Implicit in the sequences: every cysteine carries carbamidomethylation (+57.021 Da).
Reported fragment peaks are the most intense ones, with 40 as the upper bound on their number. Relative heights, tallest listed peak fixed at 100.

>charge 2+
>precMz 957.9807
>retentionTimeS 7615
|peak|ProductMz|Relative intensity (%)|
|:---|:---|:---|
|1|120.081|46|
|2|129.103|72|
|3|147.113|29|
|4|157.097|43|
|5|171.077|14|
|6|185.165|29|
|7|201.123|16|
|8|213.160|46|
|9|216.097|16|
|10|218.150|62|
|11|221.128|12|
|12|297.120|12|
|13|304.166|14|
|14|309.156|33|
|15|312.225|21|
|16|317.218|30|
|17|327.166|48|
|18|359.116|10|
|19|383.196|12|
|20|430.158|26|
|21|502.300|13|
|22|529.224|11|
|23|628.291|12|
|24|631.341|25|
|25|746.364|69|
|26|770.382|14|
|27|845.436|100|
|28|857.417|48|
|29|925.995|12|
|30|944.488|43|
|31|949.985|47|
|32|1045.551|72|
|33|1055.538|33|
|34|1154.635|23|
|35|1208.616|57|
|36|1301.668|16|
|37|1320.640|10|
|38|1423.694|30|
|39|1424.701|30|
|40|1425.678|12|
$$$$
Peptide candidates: {"(carb)-ISTFSQYTVVDENAVAK": 0.99}
Mods: carbamylation on the N-terminus | Formula: C84H131N21O30 | Matched intensity: 62% | Backbone bonds with an ion: 11 of 16 | Protein's organism: Homo sapiens | Order not fixed by the main ion series: S2-F4, S5-Q6, T8-V9, N13-A14
Fragment annotation:
- y1, 147.113
- y2, 218.150
- y3, 317.218
- y5, 502.300
- y6, 631.341
- y7, 746.364
- y8, 845.436
- y10, 1045.551
- y11, 1208.616
- y13, 1423.694
- b1, 157.097
- y2-NH3, 201.123
- b3-H2O, 327.166
- a1, 129.103
- internal-SQ, 216.097
- internal-DENA, 430.158
- imm. F, 120.081
- y13 13C, 1424.701

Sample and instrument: The origin of the sample is Homo sapiens. Recorded for this sample: method: Q Exactive, LC-MS/MS. Fragmentation = HCD.